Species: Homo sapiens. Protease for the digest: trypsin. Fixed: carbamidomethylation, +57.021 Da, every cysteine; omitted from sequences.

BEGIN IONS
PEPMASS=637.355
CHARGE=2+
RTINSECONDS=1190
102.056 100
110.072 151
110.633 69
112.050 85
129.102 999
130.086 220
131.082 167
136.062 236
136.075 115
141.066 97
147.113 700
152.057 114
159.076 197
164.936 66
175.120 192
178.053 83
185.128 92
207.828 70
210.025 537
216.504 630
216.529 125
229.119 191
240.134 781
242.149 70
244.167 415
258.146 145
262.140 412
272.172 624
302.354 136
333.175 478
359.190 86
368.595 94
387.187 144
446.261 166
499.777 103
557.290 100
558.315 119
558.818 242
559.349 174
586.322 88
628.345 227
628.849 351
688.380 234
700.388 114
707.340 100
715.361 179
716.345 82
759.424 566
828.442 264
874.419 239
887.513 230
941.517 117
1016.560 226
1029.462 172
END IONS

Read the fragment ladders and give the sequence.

With m/z 637.355 and charge 2+, the precursor has a neutral mass of 1272.695 Da.

y ladder (C-terminus first), start = water + proton (19.018):
y1 147.113: +128.095 = K
y2 262.140: +115.027 = D
y3 333.175: +71.035 = A
y4 446.261: +113.086 = L/I
y5 559.349: +113.088 = L/I
y6 688.380: +129.031 = E
y7 759.424: +71.044 = A
y8 887.513: +128.089 = K
y9 1016.560: +129.047 = E
Subtract the last y ion from the whole peptide (MH+): 257.14 = a gap that fits E + K, or R + T (order open)

b ions, from the N-terminus, starting at a proton (1.007):
b2 159.076: +158.069 = a gap that fits A + S, or G + T (order open)
b3 258.146: +99.070 = V
b4 387.187: +129.041 = E
b6 586.322: +199.135 = a gap that fits A + K (order open)
b7 715.361: +129.039 = E
b8 828.442: +113.081 = L/I
b9 941.517: +113.075 = L/I
From: last b ion; to: whole peptide (MH+ - H2O); difference: 314.18 = a gap that fits K + W (order open)

Sequence with mass gaps: [158.069 Da]VEKAELLADK. Leu and Ile weigh the same, so both are written L.

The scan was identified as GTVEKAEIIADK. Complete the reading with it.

Gap 158.069 -> GT (158.069)
Peptide mass: 1272.693 Da (calculated).

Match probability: 99%
Matched peaks: 147.113 is y1 | 262.140 is y2 | 333.175 is y3 | 446.261 is y4 | 559.349 is y5 | 688.380 is y6 | 759.424 is y7 | 887.513 is y8 | 1016.560 is y9 | 558.315 is y10(2+) | 159.076 is b2 | 258.146 is b3 | 387.187 is b4 | 586.322 is b6 | 715.361 is b7 | 828.442 is b8 | 941.517 is b9 | 129.102 is y1-18 | 130.086 is y1-17 | 499.777 is y9-18(2+) | 141.066 is b2-18 | 240.134 is b3-18 | 131.082 is a2 | 359.190 is a4 | 628.345 is prec-18(2+) | 628.849 is prec-17(2+) | 185.128 is IA internal | 229.119 is VE internal | 102.056 is E immonium